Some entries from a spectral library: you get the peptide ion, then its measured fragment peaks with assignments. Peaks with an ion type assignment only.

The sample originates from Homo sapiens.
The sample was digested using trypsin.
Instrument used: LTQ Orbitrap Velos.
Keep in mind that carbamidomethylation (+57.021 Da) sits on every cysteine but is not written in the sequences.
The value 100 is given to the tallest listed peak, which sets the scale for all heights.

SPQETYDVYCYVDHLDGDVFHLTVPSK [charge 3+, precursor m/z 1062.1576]
226.118 33 internal PQ
230.112 4 internal QE-CO
234.145 27 y2
237.123 4 internal TY-CO
240.096 4 internal QE-H2O
251.149 12 internal HL
253.093 5 internal DH
258.108 6 internal QE
265.118 4 internal TY
279.097 6 internal YD
295.139 11 b3-H2O
313.150 13 b3
313.187 13 y3-H2O
324.099 5 internal YC
331.197 100 y3
355.161 21 internal PQE
378.162 8 internal YDV
380.145 18 internal TYD
414.195 4 a4
430.263 13 y4
442.191 15 b4
456.209 4 internal PQET
487.165 4 internal YCY
525.230 6 b5-H2O
531.310 16 y5
543.236 5 b5
644.396 6 y6
734.300 6 internal PQETYD
781.452 4 y7
821.331 10 b7
920.401 4 b8
1199.632 6 y11
1314.647 4 y12
1427.752 5 y13
Reliability: 0.99

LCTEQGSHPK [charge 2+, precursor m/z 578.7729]
84.045 30 imm. E-H2O
84.081 39 imm. K-NH3
86.097 100 imm. L/I
101.071 38 imm. Q
102.055 4 imm. E
110.072 54 imm. H
129.102 36 y1-H2O
130.086 14 y1-NH3
133.043 8 imm. C(cam)
147.113 24 y1
226.155 19 y2-H2O
244.165 72 y2
246.126 18 a2
274.121 25 b2
282.120 5 internal GSH
363.212 6 y3-H2O
381.222 8 y3
525.276 19 y5
635.322 7 y6-H2O
653.339 7 y6
782.381 14 y7
883.428 31 y8
Reliability: 0.99